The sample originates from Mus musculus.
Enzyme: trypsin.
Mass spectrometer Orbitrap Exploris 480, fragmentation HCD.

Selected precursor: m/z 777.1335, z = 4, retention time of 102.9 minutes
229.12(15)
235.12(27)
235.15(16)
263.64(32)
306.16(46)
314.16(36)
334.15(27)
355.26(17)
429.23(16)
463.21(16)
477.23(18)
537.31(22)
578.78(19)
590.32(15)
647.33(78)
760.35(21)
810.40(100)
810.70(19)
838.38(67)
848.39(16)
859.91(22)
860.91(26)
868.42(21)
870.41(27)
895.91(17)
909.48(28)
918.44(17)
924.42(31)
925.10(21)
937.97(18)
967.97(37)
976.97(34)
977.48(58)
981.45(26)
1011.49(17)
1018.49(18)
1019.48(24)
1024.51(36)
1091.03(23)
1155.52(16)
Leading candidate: HPPPPPPPPDYGPHADSPVLMVYGLDQSK (0.90)
Molecular formula: C143H209N35O41S; Explained intensity: 44%; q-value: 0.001; Precursor neutral mass: 3104.505 Da; Order not fixed by the main ion series: H1-P2, P6-V19, L20-M21, D26-K29
Fragment annotation: 229.12 [internal LD], 235.12 [b2], 263.64 [b5++], 314.16 [b3-H2O], 429.23 [b4], 477.23 [y4], 590.32 [y5], 647.33 [y6], 810.40 [y7], 909.48 [y8], 918.44 [b18-H2O++], 967.97 [b19-H2O++], 976.97 [b19++], 1011.49 [b10-H2O], 1024.51 [b20-H2O++]